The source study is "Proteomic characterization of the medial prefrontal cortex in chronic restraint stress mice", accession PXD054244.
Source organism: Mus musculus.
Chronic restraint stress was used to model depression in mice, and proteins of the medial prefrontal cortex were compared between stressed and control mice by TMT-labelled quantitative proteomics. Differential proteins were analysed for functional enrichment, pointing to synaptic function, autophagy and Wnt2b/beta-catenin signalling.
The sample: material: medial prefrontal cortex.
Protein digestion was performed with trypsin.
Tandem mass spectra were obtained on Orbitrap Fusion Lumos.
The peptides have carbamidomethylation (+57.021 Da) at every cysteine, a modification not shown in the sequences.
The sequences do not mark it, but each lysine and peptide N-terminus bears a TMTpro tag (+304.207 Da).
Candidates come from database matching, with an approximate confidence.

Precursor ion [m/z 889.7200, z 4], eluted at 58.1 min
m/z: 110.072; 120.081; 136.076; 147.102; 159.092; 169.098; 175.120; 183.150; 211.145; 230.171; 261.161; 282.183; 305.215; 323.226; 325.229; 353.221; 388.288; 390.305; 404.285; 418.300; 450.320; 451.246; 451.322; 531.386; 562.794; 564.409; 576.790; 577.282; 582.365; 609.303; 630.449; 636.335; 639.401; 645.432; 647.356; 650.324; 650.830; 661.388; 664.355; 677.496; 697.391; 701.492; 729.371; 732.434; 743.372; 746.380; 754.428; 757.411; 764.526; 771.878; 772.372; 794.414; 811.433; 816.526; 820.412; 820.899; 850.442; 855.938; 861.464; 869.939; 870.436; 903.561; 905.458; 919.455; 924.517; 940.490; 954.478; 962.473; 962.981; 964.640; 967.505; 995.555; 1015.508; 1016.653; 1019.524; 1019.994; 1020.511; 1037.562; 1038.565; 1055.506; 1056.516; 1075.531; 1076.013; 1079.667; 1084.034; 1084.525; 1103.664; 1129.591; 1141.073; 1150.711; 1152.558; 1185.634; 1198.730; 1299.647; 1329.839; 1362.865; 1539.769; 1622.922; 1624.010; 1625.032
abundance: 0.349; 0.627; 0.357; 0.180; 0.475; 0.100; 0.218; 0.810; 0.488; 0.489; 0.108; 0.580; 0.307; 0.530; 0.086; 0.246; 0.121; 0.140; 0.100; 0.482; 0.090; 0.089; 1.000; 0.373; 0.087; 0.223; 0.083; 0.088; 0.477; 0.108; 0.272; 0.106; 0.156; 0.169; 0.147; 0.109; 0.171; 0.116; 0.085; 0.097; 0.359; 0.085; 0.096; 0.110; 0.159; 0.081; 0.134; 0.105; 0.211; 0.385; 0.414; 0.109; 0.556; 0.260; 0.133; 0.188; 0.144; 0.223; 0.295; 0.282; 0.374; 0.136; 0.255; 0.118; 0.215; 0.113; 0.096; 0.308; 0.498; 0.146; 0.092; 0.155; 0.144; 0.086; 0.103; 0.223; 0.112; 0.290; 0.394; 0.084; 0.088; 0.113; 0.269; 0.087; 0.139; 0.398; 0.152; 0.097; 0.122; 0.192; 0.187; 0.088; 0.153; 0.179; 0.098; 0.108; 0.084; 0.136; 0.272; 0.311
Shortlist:
  DYLMSTHFWGPVANWGLPIAAINDMK (confident, 99%)
Calculated mass: 3554.8340 Da
Explained intensity: 42%
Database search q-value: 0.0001
Source protein: Mitochondrial pyruvate carrier 1 (Mpc1, P63030)
Location: 20-45
Species: Mus musculus
Stretches of unproven order: D1-T6, L17-A20
Matched peaks: imm(H) (110.07), imm(F) (120.08), imm(Y) (136.08), imm(W) (159.09), int(PIA) (282.18), cleaved tag (305.22), int(PIAA) (353.22), y1 (451.32), b7(2+) (576.79), y2 (582.37), b8(2+) (650.32), b8(2+) M+1 (650.83), y3 (697.39), b9(2+) (743.37), b10(2+) (771.88), y4-NH3 (794.41), y4 (811.43), b11(2+) (820.41), b12(2+) (869.94), b12(2+) M+1 (870.44), b13(2+) (905.46), y5 (924.52), b14(2+) (962.47), b14(2+) M+1 (962.98), y6 (995.56), b6 (1015.51), b15(2+) (1055.51), b16-NH3(2+) (1075.53), b16(2+) (1084.03), b7 (1152.56), b8 (1299.65)